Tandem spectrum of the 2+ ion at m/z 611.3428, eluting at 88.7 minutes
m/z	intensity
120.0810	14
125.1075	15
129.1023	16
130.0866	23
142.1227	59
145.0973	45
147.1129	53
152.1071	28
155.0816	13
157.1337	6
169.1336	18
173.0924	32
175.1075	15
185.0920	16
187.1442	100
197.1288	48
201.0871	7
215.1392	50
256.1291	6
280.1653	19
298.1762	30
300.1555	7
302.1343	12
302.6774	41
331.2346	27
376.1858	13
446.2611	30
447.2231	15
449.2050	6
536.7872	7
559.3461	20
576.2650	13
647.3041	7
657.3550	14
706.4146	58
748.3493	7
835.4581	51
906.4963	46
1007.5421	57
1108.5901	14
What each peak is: 147.1129 [y1]; 331.2346 [y3]; 446.2611 [y4]; 559.3461 [y5]; 706.4146 [y6]; 835.4581 [y7]; 906.4963 [y8]; 1007.5421 [y9]; 1108.5901 [y10]; 215.1392 [b2]; 129.1023 [y1-H2O]; 130.0866 [y1-NH3]; 197.1288 [b2-H2O]; 298.1762 [b3-H2O]; 187.1442 [a2]; 145.0973 [int TA-CO]; 155.0816 [int TA-H2O]; 173.0924 [int TA]; 201.0871 [int AE]; 300.1555 [int IDA]; 302.1343 [int TAE]; 376.1858 [int FID]; 447.2231 [int FIDA]; 449.2050 [int TAEF]; 120.0810 [F immonium]
Top hit: LTTAEFIDAIK (confidence 99%)
Modified residues: none | Elemental formula: C56H92N12O18 | Calculated mass: 1220.6653 Da | Precursor error: +4.7 ppm | Matched intensity: 74% | Backbone bonds with an ion: 9 of 10 | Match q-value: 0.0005

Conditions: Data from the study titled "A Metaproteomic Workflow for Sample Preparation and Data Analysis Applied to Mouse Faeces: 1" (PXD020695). Recorded for this sample: organism: mouse gut metagenome; material: faeces. For digestion, trypsin was used. MS instrument: Q Exactive HF | fragmentation: HCD.